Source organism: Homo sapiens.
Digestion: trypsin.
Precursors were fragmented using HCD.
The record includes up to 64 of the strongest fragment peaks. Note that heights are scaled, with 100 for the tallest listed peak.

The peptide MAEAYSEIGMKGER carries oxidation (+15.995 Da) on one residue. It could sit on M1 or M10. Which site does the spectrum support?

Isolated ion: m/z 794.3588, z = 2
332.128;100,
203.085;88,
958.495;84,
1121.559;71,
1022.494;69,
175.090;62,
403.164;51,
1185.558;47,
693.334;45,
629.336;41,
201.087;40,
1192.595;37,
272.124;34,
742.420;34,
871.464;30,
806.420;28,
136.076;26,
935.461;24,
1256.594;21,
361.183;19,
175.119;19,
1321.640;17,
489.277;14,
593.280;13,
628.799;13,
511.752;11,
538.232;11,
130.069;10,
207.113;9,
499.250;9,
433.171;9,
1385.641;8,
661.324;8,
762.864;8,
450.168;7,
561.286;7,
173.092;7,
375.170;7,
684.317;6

The modification is assigned to M10: MAEAYSEIGM(+15.99)KGER. The signal assigned to b2 at 203.085, b3 at 332.128 and y9 at 1022.494 is compatible with M10 and not with M1.

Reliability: firm, 99%
Assignments: Imm-Y at 136.076; internal AE-28 at 173.092; a2 at 175.090; y1 at 175.119; internal AE at 201.087; b2 at 203.085; internal AEA at 272.124; b3 at 332.128; y3 at 361.183; a4 at 375.170; b4 at 403.164; y4 at 489.277; y9^2 at 511.752; y10-64^2 at 561.286; y10^2 at 593.280; y11^2 at 628.799; y6-64 at 629.336; y12-18^2 at 684.317; y6 at 693.334; y7-64 at 742.420; y7 at 806.420; y8-64 at 871.464; y8 at 935.461; y9-64 at 958.495; y9 at 1022.494; y10-64 at 1121.559; y10 at 1185.558; y11-64 at 1192.595; y11 at 1256.594; y12-64 at 1321.640; y12 at 1385.641